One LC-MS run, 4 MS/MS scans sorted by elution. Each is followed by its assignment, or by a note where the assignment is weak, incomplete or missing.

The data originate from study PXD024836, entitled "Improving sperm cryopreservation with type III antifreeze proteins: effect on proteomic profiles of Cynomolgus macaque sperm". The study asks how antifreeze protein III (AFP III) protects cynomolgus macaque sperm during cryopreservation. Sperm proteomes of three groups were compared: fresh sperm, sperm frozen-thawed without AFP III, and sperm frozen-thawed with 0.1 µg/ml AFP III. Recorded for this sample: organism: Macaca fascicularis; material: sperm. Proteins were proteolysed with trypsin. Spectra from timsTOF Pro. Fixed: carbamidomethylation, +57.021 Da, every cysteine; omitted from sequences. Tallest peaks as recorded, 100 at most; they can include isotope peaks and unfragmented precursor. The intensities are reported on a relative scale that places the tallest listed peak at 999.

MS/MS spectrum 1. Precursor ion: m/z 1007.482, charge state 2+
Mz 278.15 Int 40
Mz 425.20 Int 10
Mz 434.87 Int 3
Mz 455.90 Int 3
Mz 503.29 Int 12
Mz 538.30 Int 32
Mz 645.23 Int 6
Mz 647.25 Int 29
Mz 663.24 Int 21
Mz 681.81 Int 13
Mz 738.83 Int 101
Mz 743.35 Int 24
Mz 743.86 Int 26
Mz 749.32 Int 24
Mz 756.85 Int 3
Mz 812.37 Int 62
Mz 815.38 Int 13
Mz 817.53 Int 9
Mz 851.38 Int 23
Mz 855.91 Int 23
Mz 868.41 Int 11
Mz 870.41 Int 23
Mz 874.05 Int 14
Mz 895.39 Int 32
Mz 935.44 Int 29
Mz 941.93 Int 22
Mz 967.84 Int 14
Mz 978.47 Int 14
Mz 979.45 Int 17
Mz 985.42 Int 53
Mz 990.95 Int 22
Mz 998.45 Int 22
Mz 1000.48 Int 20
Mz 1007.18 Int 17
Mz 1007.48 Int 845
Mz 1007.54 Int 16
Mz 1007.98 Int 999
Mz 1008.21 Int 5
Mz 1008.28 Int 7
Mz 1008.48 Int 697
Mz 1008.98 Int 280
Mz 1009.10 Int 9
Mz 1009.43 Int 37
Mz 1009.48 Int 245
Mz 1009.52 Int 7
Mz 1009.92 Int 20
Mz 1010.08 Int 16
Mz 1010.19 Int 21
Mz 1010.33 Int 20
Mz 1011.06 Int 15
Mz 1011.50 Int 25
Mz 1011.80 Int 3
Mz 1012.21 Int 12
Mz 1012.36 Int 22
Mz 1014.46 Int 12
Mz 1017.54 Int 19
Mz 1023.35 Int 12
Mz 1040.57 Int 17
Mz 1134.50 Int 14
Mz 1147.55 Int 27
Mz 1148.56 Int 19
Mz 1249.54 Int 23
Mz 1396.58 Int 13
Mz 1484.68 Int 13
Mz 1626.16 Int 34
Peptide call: LLSSEGGSHEHDINFLMK (70%)
Peaks accounted for: 538.30: y4, 681.81: b13^2, 738.83: b14^2, 812.37: b15^2, 868.41: b9, 941.93: y17-H2O^2, 979.45: b10-H2O, 1000.48: y8-NH3, 1007.48: parent^2, 1007.98: parent^2 iso1, 1008.48: parent^2 iso2, 1008.98: parent^2 iso3, 1134.50: b11, 1249.54: b12, 1484.68: y13

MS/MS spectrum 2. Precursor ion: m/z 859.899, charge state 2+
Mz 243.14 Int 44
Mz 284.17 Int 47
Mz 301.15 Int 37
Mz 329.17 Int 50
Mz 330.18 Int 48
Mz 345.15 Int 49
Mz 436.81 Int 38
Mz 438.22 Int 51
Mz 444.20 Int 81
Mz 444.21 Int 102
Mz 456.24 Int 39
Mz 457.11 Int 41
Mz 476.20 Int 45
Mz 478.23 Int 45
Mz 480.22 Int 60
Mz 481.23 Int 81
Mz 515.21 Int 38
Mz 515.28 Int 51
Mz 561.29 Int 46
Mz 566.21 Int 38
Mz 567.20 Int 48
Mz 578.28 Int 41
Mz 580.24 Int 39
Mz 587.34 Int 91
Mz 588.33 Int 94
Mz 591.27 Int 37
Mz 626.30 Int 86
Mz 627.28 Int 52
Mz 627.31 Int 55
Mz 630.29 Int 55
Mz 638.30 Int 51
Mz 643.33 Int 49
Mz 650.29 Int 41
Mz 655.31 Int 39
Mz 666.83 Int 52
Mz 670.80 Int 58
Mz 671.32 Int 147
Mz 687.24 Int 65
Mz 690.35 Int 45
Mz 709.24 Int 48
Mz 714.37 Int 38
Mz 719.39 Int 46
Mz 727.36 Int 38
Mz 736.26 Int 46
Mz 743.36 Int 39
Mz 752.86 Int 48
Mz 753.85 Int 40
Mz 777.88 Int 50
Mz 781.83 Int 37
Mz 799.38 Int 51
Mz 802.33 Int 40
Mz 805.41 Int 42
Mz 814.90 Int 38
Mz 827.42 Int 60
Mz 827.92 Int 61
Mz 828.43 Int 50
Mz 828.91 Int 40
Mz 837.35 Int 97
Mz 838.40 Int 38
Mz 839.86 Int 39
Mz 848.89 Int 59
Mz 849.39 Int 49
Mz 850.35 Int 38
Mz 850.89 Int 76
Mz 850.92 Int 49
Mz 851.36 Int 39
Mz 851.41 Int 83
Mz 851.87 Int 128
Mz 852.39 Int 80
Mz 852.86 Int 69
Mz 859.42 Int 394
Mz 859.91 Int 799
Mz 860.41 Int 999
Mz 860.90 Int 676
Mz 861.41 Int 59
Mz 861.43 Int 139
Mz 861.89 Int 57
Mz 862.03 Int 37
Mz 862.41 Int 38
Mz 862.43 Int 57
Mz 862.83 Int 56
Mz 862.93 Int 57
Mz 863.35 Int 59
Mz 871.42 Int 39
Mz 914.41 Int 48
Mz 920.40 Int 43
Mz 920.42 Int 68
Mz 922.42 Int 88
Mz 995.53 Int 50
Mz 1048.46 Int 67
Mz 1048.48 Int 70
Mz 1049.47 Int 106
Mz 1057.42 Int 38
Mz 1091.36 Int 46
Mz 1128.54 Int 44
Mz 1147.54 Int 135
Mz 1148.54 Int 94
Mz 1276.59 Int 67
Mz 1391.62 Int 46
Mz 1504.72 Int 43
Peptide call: SQLN[Deamidated]QVQDDLAETEK (60%); or SQLNQ[Deamidated]VQDDLAETEK (20%); or SQ[Deamidated]LNQVQDDLAETEK (15%)
The fragments leave the site open.
Peaks accounted for (top candidate): 444.21: b4, 638.30: y11^2, 643.33: a6, 671.32: b6, 690.35: y6, 743.36: y13-H2O^2, 799.38: b7, 805.41: y7, 850.89: parent-H2O^2, 851.41: parent-NH3^2, 914.41: b8, 920.42: y8, 1048.48: y9, 1147.54: y10, 1148.54: y10 iso1

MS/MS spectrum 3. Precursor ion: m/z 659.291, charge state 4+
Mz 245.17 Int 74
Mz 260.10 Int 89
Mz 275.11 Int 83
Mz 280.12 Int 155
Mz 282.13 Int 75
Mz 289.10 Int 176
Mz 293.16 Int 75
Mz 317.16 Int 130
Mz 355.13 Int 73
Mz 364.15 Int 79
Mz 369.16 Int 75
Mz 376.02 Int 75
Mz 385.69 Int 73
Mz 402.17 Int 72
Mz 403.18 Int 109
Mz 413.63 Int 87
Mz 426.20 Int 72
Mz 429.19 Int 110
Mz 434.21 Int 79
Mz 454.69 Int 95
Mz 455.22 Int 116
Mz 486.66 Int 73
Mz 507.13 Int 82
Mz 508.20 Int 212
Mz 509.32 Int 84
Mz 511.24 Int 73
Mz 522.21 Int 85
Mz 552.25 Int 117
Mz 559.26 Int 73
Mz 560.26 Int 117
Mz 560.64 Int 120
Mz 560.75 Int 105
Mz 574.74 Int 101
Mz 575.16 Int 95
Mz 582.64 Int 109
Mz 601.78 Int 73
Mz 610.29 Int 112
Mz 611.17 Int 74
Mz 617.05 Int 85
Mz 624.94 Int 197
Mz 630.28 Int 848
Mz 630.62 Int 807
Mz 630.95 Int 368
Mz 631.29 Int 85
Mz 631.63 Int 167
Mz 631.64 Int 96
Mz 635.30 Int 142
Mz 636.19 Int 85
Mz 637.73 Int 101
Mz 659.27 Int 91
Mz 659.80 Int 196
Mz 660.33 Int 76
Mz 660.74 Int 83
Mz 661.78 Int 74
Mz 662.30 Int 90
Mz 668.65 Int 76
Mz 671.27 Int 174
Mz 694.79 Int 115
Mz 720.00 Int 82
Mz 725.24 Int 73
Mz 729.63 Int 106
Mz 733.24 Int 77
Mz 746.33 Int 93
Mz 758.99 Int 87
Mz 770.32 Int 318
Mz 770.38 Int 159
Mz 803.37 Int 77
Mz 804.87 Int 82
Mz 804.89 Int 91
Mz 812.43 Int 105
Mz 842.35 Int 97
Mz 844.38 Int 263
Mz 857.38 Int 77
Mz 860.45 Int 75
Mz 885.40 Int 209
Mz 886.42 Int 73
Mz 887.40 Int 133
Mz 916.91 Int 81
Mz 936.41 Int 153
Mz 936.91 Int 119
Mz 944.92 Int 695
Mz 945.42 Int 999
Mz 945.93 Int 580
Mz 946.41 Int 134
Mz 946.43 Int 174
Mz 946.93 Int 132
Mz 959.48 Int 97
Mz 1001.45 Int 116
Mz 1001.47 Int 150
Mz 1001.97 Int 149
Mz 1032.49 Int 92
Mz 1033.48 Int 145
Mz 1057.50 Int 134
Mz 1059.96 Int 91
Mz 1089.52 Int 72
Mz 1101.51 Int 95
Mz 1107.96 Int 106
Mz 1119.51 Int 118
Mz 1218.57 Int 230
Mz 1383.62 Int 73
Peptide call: GMGVCQLPGESHYVSFDGSNHSIR (90%)
PTMs: only the fixed ones; Calculated mass: 2633.1751 Da
Peaks accounted for: 385.69: y7^2, 434.21: y8-H2O^2, 560.26: y10^2, 630.28: y17^3, 630.62: y17^3 iso1, 630.95: y17^3 iso2, 631.29: y17^3 iso3, 671.27: int(PGESHY), 746.33: b7, 770.38: y7, 803.37: y14^2, 885.40: y8, 887.40: y16-H2O^2, 936.41: y17-NH3^2, 936.91: y17-NH3^2 iso1, 944.92: y17^2, 945.42: y17^2 iso1, 945.93: y17^2 iso2, 946.43: y17^2 iso3, 1001.47: y18^2, 1032.49: y9, 1101.51: y10-H2O, 1119.51: y10, 1218.57: y11

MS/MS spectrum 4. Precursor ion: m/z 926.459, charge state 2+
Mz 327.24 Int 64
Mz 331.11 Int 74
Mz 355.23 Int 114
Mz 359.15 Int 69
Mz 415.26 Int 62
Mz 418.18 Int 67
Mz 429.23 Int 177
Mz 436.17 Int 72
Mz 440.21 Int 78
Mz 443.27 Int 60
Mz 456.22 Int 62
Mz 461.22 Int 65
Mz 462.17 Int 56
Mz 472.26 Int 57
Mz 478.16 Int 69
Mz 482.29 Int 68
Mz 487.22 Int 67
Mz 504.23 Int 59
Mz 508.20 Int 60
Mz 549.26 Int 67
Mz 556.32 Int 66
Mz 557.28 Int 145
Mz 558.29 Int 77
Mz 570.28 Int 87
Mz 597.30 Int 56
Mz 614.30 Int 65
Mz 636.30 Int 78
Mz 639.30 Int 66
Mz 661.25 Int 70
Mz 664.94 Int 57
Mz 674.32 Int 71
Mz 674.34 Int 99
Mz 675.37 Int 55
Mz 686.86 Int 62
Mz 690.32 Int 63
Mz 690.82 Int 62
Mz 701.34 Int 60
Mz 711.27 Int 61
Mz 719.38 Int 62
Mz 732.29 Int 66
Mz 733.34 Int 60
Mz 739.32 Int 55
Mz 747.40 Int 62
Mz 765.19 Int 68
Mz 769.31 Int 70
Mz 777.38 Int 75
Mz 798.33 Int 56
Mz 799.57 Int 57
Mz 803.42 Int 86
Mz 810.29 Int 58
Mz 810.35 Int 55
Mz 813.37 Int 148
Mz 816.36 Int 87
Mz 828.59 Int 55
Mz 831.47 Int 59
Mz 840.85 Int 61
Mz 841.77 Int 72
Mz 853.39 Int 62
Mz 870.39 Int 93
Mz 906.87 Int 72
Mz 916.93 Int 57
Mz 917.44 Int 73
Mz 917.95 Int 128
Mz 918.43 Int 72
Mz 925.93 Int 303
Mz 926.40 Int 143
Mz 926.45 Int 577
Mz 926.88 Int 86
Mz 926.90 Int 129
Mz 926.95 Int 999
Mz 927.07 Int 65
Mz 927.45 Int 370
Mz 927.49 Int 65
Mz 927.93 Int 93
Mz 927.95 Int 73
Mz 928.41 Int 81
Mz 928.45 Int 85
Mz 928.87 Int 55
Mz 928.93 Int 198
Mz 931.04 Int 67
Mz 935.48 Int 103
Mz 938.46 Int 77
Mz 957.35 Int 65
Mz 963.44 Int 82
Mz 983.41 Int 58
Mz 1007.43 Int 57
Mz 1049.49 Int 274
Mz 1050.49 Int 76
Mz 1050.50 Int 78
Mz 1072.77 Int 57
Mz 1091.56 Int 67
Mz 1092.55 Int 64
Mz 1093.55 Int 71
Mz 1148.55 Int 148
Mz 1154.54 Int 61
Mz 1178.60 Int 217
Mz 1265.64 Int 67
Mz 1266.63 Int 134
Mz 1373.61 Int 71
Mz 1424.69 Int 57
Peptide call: ILQSDFVSEDNMVNIK (50%)
Peaks accounted for: 327.24: a3, 355.23: b3, 557.28: b5, 558.29: b5 iso1, 639.30: y11-H2O^2, 701.34: y6-NH3, 803.42: b7, 813.37: y14^2, 917.44: parent-H2O^2, 917.95: parent-NH3^2, 926.45: parent^2, 926.95: parent^2 iso1, 927.45: parent^2 iso2, 927.95: parent^2 iso3, 1049.49: y9, 1050.49: y9 iso1, 1148.55: y10